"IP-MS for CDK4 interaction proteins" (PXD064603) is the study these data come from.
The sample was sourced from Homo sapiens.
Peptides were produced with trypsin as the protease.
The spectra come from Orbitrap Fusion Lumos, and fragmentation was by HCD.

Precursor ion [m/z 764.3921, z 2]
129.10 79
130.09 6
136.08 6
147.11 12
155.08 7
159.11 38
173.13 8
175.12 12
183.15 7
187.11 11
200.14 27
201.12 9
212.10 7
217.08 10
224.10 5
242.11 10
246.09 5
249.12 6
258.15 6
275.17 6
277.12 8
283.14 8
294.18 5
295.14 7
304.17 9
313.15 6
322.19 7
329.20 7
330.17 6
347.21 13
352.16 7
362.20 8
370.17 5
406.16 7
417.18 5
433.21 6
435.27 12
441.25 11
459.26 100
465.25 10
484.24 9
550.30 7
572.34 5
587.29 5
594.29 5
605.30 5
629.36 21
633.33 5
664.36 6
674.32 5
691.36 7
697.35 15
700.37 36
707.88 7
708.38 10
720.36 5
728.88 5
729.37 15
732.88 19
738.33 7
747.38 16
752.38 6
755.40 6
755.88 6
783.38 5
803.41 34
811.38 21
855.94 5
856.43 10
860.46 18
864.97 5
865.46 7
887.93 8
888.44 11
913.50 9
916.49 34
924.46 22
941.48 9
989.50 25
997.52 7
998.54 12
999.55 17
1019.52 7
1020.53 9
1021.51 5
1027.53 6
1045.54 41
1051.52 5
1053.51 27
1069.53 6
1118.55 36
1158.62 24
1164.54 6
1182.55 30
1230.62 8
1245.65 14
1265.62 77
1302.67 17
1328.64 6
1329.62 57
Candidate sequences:
- AGPGSLELC(+71.04)GLPSQK, probability 90%
PTMs: propionamide on C9
Calculated mass: 1526.7763 Da
Intensity explained: 42%
Cleavages seen: 14 of 14
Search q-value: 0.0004
Protein's organism: Homo sapiens
Measured neutral mass: 1526.770 Da
Residues whose order the peaks leave open: none
Ions assigned: 129.10 y_1-H2O | 130.09 y_1-NH3 | 147.11 y_1 | 212.10 int. GPG | 224.10 int. PGS-H2O | 242.11 int. PGS | 258.15 y_2-NH3 | 275.17 y_2 | 283.14 b_4 | 295.14 int. PSQ-H2O | 313.15 int. PSQ | 330.17 int. SLE | 352.16 b_5-H2O | 362.20 y_3 | 370.17 b_5 | 417.18 int. ELC(+71.04) | 441.25 y_4-H2O | 459.26 y_4 | 465.25 b_6-H2O | 484.24 int. PGSLE | 572.34 y_5 | 594.29 b_7-H2O | 629.36 y_6 | 691.36 y_13-H2O++ | 700.37 y_13++ | 720.36 y_14-NH3++ | 728.88 y_14++ | 755.40 p-H2O++ | 755.88 p-NH3++ | 803.41 y_7 | 916.49 y_8 | 1027.53 y_9-H2O | 1045.54 y_9 | 1051.52 b_11-H2O | 1069.53 b_11 | 1158.62 y_10 | 1245.65 y_11 | 1302.67 y_12